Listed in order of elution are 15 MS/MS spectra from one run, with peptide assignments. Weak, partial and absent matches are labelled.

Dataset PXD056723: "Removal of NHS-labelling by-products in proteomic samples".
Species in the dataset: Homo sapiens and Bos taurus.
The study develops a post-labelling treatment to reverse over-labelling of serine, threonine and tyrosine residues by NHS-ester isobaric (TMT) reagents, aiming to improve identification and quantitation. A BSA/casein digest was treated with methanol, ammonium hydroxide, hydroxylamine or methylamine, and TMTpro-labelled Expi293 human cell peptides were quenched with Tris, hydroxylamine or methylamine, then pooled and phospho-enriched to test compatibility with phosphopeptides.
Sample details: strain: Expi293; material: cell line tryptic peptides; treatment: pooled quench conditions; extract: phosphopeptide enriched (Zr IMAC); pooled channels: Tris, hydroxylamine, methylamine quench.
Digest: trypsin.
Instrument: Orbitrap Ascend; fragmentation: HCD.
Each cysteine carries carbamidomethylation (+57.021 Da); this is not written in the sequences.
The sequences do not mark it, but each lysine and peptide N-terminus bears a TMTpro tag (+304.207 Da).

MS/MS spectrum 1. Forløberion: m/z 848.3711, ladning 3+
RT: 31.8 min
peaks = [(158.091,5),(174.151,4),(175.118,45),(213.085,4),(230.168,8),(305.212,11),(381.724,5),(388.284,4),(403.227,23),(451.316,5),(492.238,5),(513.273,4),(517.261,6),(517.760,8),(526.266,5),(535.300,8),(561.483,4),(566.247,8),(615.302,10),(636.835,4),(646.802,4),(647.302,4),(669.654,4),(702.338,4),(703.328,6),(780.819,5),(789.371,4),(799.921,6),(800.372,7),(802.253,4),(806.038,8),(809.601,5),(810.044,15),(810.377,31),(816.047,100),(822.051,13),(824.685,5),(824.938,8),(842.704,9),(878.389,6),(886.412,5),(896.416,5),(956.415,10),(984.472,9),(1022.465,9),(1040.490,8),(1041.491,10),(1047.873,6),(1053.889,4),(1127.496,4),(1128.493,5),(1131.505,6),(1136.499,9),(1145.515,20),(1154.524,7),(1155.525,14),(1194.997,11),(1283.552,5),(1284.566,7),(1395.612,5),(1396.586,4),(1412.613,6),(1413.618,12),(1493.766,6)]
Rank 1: TEARS(ph)SDEENGPPSSPDLDR, medium, 70%; alternatively TEARSS(ph)DEENGPPSSPDLDR, very low, 30%
The site of the modification is ambiguous.
Annotated peaks for the first candidate:
- 175.118: y1+ +R
- 403.227: y3+ +LD
- 615.302: y5+ +PD
- 702.338: y6+ +S
- 789.371: y7+ +S
- 886.412: y8+ +P
- 492.238: y9++ +P
- 1040.490: y10+ +G
- 1154.524: y11+ +N
- 1283.552: y12+ +E
- 1412.613: y13+ +E
- 535.300: b2+ +TE
- 381.724: b4++ +AR
- 1131.505: b7+ +S(ph)SD
- 566.247: b7++
- 780.819: b11++
- 1127.496: b18++
- 158.091: y1-NH3+
- 1022.465: y10-H2O+
- 1395.612: y13-NH3+
- 517.261: b7-H3PO4++
- 703.328: b10-H3PO4++
- 842.704: p-NH3+++
- 305.212: cleaved tag
- 517.760: b7-H3PO4++ isotope
- 1041.491: y10+ isotope

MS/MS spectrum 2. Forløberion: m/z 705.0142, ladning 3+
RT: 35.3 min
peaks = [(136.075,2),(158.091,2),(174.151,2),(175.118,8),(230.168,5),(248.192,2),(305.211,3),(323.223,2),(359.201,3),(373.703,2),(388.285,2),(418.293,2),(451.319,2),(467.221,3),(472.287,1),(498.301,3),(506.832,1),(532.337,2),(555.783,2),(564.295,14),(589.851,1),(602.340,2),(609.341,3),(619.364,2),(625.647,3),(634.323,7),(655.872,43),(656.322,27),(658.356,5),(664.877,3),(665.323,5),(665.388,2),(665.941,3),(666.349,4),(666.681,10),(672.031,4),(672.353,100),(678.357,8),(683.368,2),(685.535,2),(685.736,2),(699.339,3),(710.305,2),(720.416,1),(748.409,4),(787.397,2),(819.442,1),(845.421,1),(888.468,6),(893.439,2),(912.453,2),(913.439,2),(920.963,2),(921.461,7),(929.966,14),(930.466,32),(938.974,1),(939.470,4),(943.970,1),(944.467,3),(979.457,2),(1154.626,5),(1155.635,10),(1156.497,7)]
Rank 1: LNSEAS(ph)PSREAINGQR, high, 99%
Modified residues: phosphorylation on S6 | Elemental formula: C77[13C]7H143N26[15N]2O33P | Mass error: -3.7 ppm
Annotated peaks:
- 175.118: y1+ +R
- 658.356: y6+
- 787.397: y7+ +E
- 564.295: y10++ +PSR
- 418.293: b1+ +L
- 532.337: b2+ +N
- 619.364: b3+ +S
- 748.409: b4+ +E
- 819.442: b5+ +A
- 158.091: y1-NH3+
- 555.783: y10-NH3++
- 634.323: y12-H3PO4++
- 602.340: b3-NH3+
- 888.468: b6-H3PO4+
- 920.963: b15-H3PO4++
- 720.416: a4+
- 672.353: p-H3PO4+++
- 699.339: p-NH3+++
- 305.211: cleaved tag

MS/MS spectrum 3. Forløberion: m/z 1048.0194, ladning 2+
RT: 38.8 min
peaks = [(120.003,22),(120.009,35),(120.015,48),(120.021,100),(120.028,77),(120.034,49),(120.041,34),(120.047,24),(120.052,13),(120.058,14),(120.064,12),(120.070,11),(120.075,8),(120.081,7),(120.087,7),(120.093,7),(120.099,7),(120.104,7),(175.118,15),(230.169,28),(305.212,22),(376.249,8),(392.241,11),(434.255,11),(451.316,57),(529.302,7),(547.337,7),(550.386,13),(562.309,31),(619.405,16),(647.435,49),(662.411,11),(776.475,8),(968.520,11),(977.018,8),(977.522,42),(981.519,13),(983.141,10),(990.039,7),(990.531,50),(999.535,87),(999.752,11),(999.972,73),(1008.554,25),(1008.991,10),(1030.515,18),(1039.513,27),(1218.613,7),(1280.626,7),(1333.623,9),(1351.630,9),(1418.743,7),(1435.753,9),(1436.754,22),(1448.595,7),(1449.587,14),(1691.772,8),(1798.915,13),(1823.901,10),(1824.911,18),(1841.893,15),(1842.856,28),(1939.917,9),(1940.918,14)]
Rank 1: STS(ph)PSTSSEAEPVK, medium, 80%; alternatively ST(ph)SPSTSSEAEPVK, very low, 5%
The site of the modification is ambiguous.
Annotated peaks for the first candidate:
- 451.316: y1+ +K
- 550.386: y2+ +V
- 647.435: y3+ +P
- 776.475: y4+ +E
- 1435.753: y11+
- 392.241: b1+ +S
- 1448.595: b11+
- 1418.743: y11-NH3+
- 562.309: b3-H3PO4+
- 1039.513: p-NH3++
- 305.212: cleaved tag

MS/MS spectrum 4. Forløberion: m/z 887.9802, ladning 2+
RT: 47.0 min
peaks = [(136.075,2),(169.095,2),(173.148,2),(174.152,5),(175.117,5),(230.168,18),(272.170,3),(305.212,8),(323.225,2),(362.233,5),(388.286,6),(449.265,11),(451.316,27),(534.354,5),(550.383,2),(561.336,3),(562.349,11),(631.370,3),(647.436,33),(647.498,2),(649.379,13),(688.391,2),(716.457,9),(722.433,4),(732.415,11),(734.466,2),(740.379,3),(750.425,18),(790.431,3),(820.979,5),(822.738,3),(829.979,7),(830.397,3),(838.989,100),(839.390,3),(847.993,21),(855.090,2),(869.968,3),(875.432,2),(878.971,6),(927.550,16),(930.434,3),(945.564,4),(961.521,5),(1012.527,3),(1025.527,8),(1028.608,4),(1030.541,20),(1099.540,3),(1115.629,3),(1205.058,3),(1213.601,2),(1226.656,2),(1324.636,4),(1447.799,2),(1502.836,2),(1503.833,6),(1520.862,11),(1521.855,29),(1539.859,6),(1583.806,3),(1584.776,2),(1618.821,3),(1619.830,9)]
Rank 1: GSISTPNS(ph)PVK, high, 99%
Modified residues: phosphorylation on S8 | Elemental formula: C62[13C]14H130N15[15N]4O26P | Mass error: -3.6 ppm
Annotated peaks:
- 451.316: y1+ +K
- 550.383: y2+ +V
- 647.436: y3+ +P
- 1025.527: y6+ +PNS(ph)
- 1213.601: y8+ +ST
- 362.233: b1+ +G
- 449.265: b2+ +S
- 562.349: b3+ +I
- 649.379: b4+ +S
- 750.425: b5+ +T
- 961.521: b7+ +PN
- 1324.636: b10+ +S(ph)PV
- 716.457: y4-H3PO4+
- 927.550: y6-H3PO4+
- 1115.629: y8-H3PO4+
- 631.370: b4-H2O+
- 732.415: b5-H2O+
- 1030.541: b8-H3PO4+
- 1226.656: b10-H3PO4+
- 534.354: a3+
- 722.433: a5+
- 838.989: p-H3PO4++
- 878.971: p-H2O++
- 305.212: cleaved tag

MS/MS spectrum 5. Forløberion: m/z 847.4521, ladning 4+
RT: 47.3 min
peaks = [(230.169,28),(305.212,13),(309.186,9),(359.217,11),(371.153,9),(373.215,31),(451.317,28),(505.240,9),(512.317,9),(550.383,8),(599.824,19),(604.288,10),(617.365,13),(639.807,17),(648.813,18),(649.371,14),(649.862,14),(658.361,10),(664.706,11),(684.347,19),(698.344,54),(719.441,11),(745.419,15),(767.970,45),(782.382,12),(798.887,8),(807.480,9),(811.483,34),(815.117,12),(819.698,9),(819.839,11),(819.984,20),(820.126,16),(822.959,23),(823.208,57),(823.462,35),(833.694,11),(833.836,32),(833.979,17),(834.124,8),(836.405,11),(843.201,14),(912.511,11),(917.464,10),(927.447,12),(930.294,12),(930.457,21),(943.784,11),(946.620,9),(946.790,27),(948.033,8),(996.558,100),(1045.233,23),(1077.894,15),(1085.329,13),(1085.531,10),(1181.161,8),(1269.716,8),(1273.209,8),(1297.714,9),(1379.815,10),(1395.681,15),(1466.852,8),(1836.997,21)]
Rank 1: RSS(ph)QPSPTAVPASDSPPTKQEVK, low, 55%; alternatively RS(ph)SQPSPTAVPASDSPPTKQEVK, low, 40%
The site of the modification is ambiguous.
Annotated peaks for the first candidate:
- 451.317: y1+ +K
- 550.383: y2+ +V
- 807.480: y4+ +QE
- 719.441: y7++ +PTK
- 767.970: y8++ +P
- 512.317: y8+++
- 811.483: y9++ +S
- 912.511: y11++ +SD
- 948.033: y12++ +A
- 996.558: y13++ +P
- 664.706: y13+++
- 648.813: b9++
- 1395.681: b10+ +V
- 698.344: b10++
- 782.382: b12++ +PA
- 617.365: b3-H3PO4+
- 309.186: b3-H3PO4++
- 745.419: b4-H3PO4+
- 373.215: b4-H3PO4++
- 505.240: b6-H2O++
- 604.288: b8-H2O++
- 599.824: b9-H3PO4++
- 639.807: b9-H2O++
- 1297.714: b10-H3PO4+
- 822.959: p-H3PO4++++
- 843.201: p-NH3++++
- 371.153: internal PASD
- 305.212: cleaved tag
- 823.208: p-H3PO4++++ isotope
- 823.462: p-H3PO4++++ 2nd isotope

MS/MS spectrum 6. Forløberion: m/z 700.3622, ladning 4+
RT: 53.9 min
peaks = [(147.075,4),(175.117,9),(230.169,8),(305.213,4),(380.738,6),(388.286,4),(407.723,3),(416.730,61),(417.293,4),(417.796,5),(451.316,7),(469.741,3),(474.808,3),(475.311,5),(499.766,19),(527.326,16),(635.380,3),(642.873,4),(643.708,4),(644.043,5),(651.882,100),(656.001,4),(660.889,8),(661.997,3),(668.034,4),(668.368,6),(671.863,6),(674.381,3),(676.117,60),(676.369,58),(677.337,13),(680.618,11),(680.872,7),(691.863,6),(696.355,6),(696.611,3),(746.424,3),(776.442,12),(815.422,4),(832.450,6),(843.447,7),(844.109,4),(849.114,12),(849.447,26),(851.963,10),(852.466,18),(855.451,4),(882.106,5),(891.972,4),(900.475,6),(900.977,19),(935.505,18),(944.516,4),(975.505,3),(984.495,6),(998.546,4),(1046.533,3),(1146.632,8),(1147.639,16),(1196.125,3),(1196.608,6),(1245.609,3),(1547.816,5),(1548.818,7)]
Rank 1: RQQDPS(ph)PGSNLGGGDDLKLR, fairly high, 90%
Modified residues: phosphorylation on S6 | Elemental formula: C102[13C]14H195N32[15N]4O41P | Mass error: -6.1 ppm
Annotated peaks:
- 175.117: y1+ +R
- 417.293: y4++ +LKL
- 474.808: y5++ +D
- 851.963: y14++
- 832.450: b4+
- 416.730: b4++
- 843.447: y14-NH3++
- 815.422: b4-NH3+
- 407.723: b4-H2O++
- 499.766: b6-H3PO4++
- 677.337: b10-H3PO4++
- 776.442: internal DDLK
- 305.213: cleaved tag
- 852.466: y14++ isotope

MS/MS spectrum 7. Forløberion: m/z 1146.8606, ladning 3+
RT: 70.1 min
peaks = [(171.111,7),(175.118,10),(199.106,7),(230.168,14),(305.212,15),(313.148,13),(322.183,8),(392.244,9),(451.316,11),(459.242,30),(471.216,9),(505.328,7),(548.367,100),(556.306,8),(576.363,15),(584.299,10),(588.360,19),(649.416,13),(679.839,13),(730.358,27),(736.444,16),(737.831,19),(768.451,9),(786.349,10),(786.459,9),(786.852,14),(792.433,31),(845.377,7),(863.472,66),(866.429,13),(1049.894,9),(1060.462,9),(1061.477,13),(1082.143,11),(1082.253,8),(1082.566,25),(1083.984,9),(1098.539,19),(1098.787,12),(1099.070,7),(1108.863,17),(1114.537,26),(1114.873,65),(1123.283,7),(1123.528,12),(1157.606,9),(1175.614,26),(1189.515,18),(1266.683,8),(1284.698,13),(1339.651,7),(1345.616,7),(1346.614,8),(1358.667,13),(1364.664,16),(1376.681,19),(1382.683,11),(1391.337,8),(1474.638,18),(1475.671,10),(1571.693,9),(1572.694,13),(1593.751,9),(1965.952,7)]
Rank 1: SLASEAPSQPSLNGGS(ph)PEGVESQDGVDHFR, medium, 75%; alternatively SLASEAPSQPS(ph)LNGGSPEGVESQDGVDHFR, very low, 20%
The site of the modification is ambiguous.
Annotated peaks for the first candidate:
- 175.118: y1+ +R
- 322.183: y2+ +F
- 459.242: y3+ +H
- 730.358: y6+ +GVD
- 845.377: y7+ +D
- 1060.462: y9+ +SQ
- 1189.515: y10+ +E
- 1345.616: y12+ +GV
- 1474.638: y13+ +E
- 737.831: y13++
- 1571.693: y14+ +P
- 786.349: y14++
- 392.244: b1+ +S
- 505.328: b2+ +L
- 576.363: b3+ +A
- 792.433: b5+ +SE
- 863.472: b6+ +A
- 1175.614: b9+ +PSQ
- 1157.606: b9-H2O+
- 548.367: a3+
- 313.148: internal PSQ
- 305.212: cleaved tag
- 786.852: y14++ isotope
- 1346.614: y12+ isotope
- 1572.694: y14+ isotope

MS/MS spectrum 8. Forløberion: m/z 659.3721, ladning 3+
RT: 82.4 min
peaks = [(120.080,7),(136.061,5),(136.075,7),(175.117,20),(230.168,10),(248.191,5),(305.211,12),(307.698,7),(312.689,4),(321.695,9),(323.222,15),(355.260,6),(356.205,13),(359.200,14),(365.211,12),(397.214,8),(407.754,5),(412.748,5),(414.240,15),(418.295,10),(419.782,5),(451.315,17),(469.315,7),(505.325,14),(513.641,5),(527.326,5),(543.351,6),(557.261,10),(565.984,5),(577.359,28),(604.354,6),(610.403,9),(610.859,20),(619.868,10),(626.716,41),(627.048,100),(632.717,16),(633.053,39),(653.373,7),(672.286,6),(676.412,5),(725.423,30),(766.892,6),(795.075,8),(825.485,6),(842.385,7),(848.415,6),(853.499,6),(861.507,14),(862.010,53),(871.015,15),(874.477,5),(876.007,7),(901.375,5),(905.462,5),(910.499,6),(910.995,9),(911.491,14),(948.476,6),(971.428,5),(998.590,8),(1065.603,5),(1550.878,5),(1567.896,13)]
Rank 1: KTVFS(ph)PTLPAAR, high, 99%
Modified residues: phosphorylation on S5 | Elemental formula: C75[13C]14H149N18[15N]4O25P | Mass error: -10.5 ppm
Annotated peaks:
- 175.117: y1+ +R
- 414.240: y4+ +PAA
- 527.326: y5+ +L
- 725.423: y7+ +PT
- 419.782: b2++ +KT
- 469.315: b3++ +V
- 397.214: y4-NH3+
- 577.359: b5-H3PO4++
- 676.412: b7-H3PO4++
- 626.716: p-H3PO4+++
- 653.373: p-H2O+++
- 120.080: immonium F
- 305.211: cleaved tag

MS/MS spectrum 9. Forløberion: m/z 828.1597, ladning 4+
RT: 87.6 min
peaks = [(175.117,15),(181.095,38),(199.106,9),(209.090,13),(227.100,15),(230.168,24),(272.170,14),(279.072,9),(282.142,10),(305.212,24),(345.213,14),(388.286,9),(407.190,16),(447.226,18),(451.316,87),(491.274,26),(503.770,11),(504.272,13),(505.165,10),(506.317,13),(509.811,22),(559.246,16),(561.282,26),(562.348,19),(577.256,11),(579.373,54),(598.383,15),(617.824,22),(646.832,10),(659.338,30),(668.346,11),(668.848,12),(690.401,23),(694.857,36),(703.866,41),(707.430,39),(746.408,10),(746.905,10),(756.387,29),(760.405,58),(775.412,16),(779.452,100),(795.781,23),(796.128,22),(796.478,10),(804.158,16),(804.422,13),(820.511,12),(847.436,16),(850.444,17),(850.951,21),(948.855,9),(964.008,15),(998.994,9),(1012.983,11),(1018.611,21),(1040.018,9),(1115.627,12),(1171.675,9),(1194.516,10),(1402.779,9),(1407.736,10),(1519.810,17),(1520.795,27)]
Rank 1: ADQHHLDLTALPT(ph)PEST(ph)PTLQQK, low, 55%; alternatively ADQHHLDLTALPT(ph)PES(ph)TPTLQQK, very low, 35%; alternatively ADQHHLDLTALPTPES(ph)T(ph)PTLQQK, very low, 10%
The site of the modification is ambiguous.
Annotated peaks for the first candidate:
- 451.316: y1+ +K
- 579.373: y2+ +Q
- 707.430: y3+ +Q
- 820.511: y4+ +L
- 1018.611: y6+ +PT
- 509.811: y6++
- 491.274: b2+ +AD
- 756.387: b4+ +QH
- 447.226: b5++ +H
- 503.770: b6++ +L
- 561.282: b7++ +D
- 617.824: b8++ +L
- 668.346: b9++ +T
- 703.866: b10++ +A
- 1519.810: b11+ +L
- 760.405: b11++
- 562.348: y2-NH3+
- 690.401: y3-NH3+
- 659.338: b9-H2O++
- 694.857: b10-H2O++
- 850.444: b13-H3PO4++
- 181.095: internal PT-H2O
- 199.106: internal PT
- 209.090: internal PE-H2O
- 227.100: internal PE
- 279.072: internal PT(ph)
- 505.165: internal PT(ph)PE
- 305.212: cleaved tag
- 504.272: b6++ isotope
- 668.848: b9++ isotope
- 850.951: b13-H3PO4++ isotope

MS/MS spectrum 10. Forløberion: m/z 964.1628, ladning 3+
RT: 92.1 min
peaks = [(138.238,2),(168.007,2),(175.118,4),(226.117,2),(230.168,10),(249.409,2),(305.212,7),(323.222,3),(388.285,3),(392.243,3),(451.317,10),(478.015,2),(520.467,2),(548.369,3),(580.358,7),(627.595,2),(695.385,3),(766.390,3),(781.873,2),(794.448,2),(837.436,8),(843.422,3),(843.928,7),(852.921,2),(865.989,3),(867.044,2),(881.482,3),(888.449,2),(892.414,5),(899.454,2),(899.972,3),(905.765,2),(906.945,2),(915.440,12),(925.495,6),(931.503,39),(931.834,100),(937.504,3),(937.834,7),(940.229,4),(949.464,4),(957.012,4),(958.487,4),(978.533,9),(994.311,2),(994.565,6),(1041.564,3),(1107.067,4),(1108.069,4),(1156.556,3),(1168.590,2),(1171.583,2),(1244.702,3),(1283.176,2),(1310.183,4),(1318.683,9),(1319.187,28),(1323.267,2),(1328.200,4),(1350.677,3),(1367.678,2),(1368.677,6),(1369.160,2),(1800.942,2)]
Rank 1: STFAGS(ph)PERESIHILSVDEK, fairly high, 95%
Modified residues: phosphorylation on S6 | Elemental formula: C111[13C]14H203N28[15N]4O43P | Mass error: -3.6 ppm
Annotated peaks:
- 451.317: y1+ +K
- 580.358: y2+ +E
- 695.385: y3+ +D
- 794.448: y4+ +V
- 881.482: y5+ +S
- 994.565: y6+ +L
- 1244.702: y8+ +HI
- 978.533: y14++
- 392.243: b1+ +S
- 892.414: b13++
- 837.436: b6-H3PO4+
- 843.422: b13-H3PO4++
- 899.972: b14-H3PO4++
- 1107.067: b18-H3PO4++
- 1171.583: b19-H3PO4++
- 931.503: p-H3PO4+++
- 958.487: p-NH3+++
- 305.212: cleaved tag
- 931.834: p-H3PO4+++ isotope

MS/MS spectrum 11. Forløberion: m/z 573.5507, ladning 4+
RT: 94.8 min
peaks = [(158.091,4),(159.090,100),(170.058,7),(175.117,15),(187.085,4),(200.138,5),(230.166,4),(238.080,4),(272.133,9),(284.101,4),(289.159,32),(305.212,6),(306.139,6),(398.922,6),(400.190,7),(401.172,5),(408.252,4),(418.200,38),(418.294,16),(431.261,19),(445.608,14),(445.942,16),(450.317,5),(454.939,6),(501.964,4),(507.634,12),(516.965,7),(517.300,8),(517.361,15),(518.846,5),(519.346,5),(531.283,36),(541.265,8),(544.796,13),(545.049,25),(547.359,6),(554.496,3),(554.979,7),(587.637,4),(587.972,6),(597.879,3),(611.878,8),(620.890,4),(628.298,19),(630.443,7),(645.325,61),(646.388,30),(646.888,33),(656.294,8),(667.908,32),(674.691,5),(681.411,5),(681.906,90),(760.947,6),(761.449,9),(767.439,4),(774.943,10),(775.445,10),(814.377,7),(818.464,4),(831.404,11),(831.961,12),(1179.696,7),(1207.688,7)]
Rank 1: LVLIRHGES(ph)AWNLENR, high, 99%
Modified residues: phosphorylation on S9 | Elemental formula: C92[13C]7H161N28[15N]2O30P | Mass error: -7.5 ppm
Annotated peaks:
- 175.117: y1+ +R
- 289.159: y2+ +N
- 418.200: y3+ +E
- 531.283: y4+ +L
- 645.325: y5+ +N
- 831.404: y6+ +W
- 418.294: b1+ +L
- 517.361: b2+ +V
- 630.443: b3+ +L
- 450.317: b5++ +IR
- 518.846: b6++ +H
- 547.359: b7++ +G
- 611.878: b8++ +E
- 408.252: b8+++
- 587.637: b12+++
- 158.091: y1-NH3+
- 272.133: y2-NH3+
- 400.190: y3-H2O+
- 401.172: y3-NH3+
- 628.298: y5-NH3+
- 814.377: y6-NH3+
- 646.388: b9-H3PO4++
- 681.906: b10-H3PO4++
- 774.943: b11-H3PO4++
- 831.961: b12-H3PO4++
- 159.090: immonium W
- 305.212: cleaved tag
- 519.346: b6++ isotope
- 587.972: b12+++ isotope
- 646.888: b9-H3PO4++ isotope
- 775.445: b11-H3PO4++ isotope

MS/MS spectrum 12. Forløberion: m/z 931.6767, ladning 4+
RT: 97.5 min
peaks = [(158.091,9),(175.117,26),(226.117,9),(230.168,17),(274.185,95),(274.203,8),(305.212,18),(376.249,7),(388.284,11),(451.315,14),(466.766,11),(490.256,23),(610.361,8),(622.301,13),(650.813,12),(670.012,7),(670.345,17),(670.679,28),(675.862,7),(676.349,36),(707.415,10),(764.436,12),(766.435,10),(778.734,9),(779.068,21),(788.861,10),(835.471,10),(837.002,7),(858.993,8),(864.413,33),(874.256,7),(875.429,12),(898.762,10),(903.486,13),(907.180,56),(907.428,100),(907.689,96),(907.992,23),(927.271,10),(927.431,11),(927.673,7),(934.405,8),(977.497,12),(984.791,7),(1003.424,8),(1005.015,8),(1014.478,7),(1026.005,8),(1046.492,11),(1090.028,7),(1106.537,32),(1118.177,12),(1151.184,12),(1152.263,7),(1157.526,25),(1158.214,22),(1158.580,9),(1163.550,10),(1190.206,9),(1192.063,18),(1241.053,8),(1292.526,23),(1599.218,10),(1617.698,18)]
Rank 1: AGQDMGLEHGFEKPLDSAMS(ph)AEEDTDVR, fairly high, 85%; alternatively AGQDMGLEHGFEKPLDS(ph)AMSAEEDTDVR, very low, 10%
The site of the modification is ambiguous.
Modified residues: phosphorylation on S20 | Elemental formula: C141[13C]14H246N37[15N]4O58PS2 | Mass error: -8.4 ppm
Annotated peaks for the first candidate:
- 175.117: y1+ +R
- 274.185: y2+ +V
- 490.256: y4+ +TD
- 934.405: y8+
- 1241.053: y19++
- 376.249: b1+ +A
- 676.349: b4+ +GQD
- 864.413: b6+ +MG
- 977.497: b7+ +L
- 1106.537: b8+ +E
- 622.301: b9++ +H
- 650.813: b10++ +G
- 788.861: b12++ +FE
- 1005.015: b13++ +K
- 670.345: b13+++
- 778.734: b16+++ +PLD
- 158.091: y1-NH3+
- 1003.424: y9-H3PO4+
- 1292.526: y12-H3PO4+
- 1617.698: y15-H3PO4+
- 1090.028: y17-H3PO4++
- 1163.550: y18-H3PO4++
- 1192.063: y19-H3PO4++
- 1158.580: b16-H2O++
- 907.180: p-H3PO4++++
- 766.435: internal GFEK
- 305.212: cleaved tag
- 670.679: b13+++ isotope
- 779.068: b16+++ isotope
- 907.428: p-H3PO4++++ isotope

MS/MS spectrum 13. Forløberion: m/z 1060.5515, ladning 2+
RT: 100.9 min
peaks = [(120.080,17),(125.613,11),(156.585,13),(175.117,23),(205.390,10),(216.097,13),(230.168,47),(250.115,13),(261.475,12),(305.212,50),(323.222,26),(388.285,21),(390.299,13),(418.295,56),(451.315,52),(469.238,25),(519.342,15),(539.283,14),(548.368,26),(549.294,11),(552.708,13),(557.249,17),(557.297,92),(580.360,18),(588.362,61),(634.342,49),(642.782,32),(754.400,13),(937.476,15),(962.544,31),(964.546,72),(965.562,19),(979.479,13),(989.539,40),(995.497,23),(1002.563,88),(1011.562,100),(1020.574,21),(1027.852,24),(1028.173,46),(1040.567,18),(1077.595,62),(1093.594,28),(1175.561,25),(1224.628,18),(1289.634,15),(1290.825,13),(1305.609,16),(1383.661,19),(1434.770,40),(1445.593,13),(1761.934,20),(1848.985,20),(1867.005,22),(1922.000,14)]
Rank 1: ITS(ph)PLMEPSSIEK, high, 99%
Modified residues: phosphorylation on S3 | Elemental formula: C78[13C]14H157N16[15N]4O31PS | Mass error: -11.7 ppm
Annotated peaks:
- 451.315: y1+ +K
- 580.360: y2+ +E
- 964.546: y6+
- 1093.594: y7+ +E
- 1224.628: y8+ +M
- 1434.770: y10+ +PL
- 418.295: b1+ +I
- 519.342: b2+ +T
- 588.362: b3-H3PO4+
- 390.299: a1+
- 1011.562: p-H3PO4++
- 305.212: cleaved tag

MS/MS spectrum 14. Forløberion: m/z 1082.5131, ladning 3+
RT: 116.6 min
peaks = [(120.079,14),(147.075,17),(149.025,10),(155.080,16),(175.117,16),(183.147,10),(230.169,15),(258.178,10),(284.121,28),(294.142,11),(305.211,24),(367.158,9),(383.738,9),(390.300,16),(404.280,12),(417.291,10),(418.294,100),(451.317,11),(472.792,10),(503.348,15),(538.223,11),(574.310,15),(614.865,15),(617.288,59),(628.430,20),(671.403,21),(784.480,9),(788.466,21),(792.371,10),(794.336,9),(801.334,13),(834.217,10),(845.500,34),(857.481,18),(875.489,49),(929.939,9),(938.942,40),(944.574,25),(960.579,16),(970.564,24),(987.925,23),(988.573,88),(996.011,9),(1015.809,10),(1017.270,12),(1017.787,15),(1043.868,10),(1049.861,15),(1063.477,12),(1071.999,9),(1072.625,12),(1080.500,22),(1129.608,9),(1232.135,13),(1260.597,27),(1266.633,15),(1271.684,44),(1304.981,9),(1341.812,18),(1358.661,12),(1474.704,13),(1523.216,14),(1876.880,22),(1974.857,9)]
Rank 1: LPLCSLPGEPGNGPDQQLQRS(ph)PPEFQ, fairly high, 90%
Modified residues: phosphorylation on S21 | Elemental formula: C132[13C]7H219N36[15N]2O47PS | Mass error: -11.5 ppm
Annotated peaks:
- 147.075: y1+ +Q
- 294.142: y2+ +F
- 617.288: y5+ +PPE
- 1974.857: y17+
- 987.925: y17++
- 418.294: b1+ +L
- 628.430: b3+ +PL
- 788.466: b4+ +C
- 875.489: b5+ +S
- 988.573: b6+ +L
- 1271.684: b9+ +PGE
- 1876.880: y17-H3PO4+
- 938.942: y17-H3PO4++
- 1080.500: y20-H3PO4++
- 857.481: b5-H2O+
- 970.564: b6-H2O+
- 390.300: a1+
- 960.579: a6+
- 1049.861: p-H3PO4+++
- 155.080: internal PG
- 284.121: internal PGE
- 538.223: internal PGNGPD
- 120.079: immonium F
- 305.211: cleaved tag

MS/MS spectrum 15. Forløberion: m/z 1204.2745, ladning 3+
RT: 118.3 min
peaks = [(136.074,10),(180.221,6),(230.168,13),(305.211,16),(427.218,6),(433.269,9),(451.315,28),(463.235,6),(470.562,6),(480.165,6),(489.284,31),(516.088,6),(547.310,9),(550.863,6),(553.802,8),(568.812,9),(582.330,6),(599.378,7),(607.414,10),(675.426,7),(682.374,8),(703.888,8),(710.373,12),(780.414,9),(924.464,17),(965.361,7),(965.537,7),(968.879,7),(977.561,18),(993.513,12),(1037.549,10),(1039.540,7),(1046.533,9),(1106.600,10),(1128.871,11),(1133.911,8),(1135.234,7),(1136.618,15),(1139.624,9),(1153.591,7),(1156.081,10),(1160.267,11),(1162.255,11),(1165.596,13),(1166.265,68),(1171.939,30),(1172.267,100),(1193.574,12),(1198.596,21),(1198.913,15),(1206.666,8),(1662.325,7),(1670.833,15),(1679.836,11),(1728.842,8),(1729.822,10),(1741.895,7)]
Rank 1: QNYVDLVSSLS(ph)PSLESSSQVEPGTDRK, very low, 30%; alternatively QNYVDLVSS(ph)LSPSLESSSQVEPGTDRK, very low, 15%; alternatively QNYVDLVS(ph)SLSPSLESSSQVEPGTDRK, very low, 10%; alternatively QNYVDLVSSLSPS(ph)LESSSQVEPGTDRK, very low, 10%
The site of the modification is ambiguous.
Annotated peaks for the first candidate:
- 451.315: y1+ +K
- 607.414: y2+ +R
- 977.561: y6+
- 489.284: y6++
- 1106.600: y7+ +E
- 553.802: y7++
- 433.269: b1+ +Q
- 547.310: b2+ +N
- 710.373: b3+ +Y
- 924.464: b5+ +VD
- 1037.549: b6+ +L
- 1136.618: b7+ +V
- 682.374: a3+
- 1198.596: p-NH3+++
- 136.074: immonium Y
- 305.211: cleaved tag